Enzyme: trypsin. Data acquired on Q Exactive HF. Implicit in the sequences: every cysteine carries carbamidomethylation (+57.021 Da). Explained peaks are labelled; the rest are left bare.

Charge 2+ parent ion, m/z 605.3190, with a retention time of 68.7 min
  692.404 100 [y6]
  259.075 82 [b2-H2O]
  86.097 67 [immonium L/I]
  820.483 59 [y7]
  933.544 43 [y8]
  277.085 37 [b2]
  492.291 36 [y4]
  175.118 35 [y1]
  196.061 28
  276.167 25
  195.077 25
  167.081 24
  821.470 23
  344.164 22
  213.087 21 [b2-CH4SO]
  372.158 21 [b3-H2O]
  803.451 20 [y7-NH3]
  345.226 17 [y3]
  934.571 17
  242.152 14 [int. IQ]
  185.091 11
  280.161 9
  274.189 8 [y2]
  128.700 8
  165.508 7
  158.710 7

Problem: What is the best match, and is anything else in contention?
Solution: {"EM(+15.99)IQSIFAVR": 0.99}

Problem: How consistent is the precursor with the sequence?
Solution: Expected m/z 605.3184; deviation +0.9 ppm.

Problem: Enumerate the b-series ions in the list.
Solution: b2.